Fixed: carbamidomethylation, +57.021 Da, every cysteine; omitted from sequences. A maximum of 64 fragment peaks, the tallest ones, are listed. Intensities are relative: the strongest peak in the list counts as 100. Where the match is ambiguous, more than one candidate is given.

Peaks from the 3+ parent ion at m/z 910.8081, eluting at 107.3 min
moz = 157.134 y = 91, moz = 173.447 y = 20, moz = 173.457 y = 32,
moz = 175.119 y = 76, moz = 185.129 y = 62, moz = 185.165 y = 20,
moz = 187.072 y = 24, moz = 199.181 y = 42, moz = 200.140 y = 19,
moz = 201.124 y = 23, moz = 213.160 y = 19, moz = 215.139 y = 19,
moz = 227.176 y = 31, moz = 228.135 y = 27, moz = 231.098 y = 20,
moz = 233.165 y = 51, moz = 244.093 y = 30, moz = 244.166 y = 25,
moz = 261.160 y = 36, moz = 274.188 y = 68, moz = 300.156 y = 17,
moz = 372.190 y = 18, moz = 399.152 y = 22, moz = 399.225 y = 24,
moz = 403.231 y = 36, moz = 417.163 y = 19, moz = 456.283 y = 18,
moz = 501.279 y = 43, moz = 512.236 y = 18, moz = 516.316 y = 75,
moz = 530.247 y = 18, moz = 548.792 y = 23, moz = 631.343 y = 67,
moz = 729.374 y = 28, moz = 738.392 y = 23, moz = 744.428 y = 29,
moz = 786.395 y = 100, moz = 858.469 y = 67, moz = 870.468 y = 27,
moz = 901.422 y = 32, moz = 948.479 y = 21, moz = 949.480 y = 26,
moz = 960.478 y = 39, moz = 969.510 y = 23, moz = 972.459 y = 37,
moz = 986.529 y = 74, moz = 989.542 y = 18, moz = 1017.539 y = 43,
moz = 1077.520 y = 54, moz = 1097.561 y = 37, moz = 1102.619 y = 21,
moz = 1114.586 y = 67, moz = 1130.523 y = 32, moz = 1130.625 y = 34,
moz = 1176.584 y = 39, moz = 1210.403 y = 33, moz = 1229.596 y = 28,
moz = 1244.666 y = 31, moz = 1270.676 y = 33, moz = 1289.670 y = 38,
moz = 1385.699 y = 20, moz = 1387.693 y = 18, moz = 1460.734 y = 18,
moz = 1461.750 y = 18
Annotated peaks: 175.119 [y1 +R], 274.188 [y2 +V], 403.231 [y3 +E], 516.316 [y4 +I], 631.343 [y5 +D], 744.428 [y6 +I], 858.469 [y7 +N], 986.529 [y8 +Q], 1114.586 [y9 +Q], 1270.676 [y11 +GV], 1385.699 [y12 +N[Deamidated]], 185.129 [b2 +AI], 399.225 [b4 +VD], 870.468 [b8], 1017.539 [b9 +F], 1130.625 [b10 +L], 1244.666 [b11 +N], 1460.734 [b13 +TN[Deamidated]], 969.510 [y8-NH3], 1097.561 [y9-NH3], 548.792 [y9-H2O^2+], 157.134 [a2], 989.542 [a9], 185.165 [int IV-CO], 200.140 [int LN-CO], 201.124 [int IS], 213.160 [int IV], 228.135 [int LN], 233.165 [int FL-CO], 261.160 [int FL], 1461.750 [b13 iso1]
Best hit: AIVDISRDFLNTN[Deamidated]GVQQNIDIEVR
How sure: very high, 98%
PTMs: deamidation on N13
Chemical formula: C117H192N34O41
Calculated monoisotopic mass: 2729.3984 Da
Precursor error: +1.5 ppm
Matched intensity: 56%
From protein: Phosphoribosylformylglycinamidine synthase (purL, D5RA32)
Position in protein: 600-623
Protein's organism: Fusobacterium nucleatum
Precursor neutral mass: 2729.402 Da
Residues whose order the peaks leave open: A1-I2, V3-D4, I5-D8, G14-V15

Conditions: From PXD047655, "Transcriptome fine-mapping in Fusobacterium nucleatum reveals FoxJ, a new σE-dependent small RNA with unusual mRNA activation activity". Material from Fusobacterium nucleatum subsp. nucleatum ATCC 23726 was analysed. Recorded for this sample: strain: ATCC 23726; material: cells; genome: NZ_CP028109.1. Digest: trypsin. Note that the data were acquired on Orbitrap Fusion with HCD fragmentation.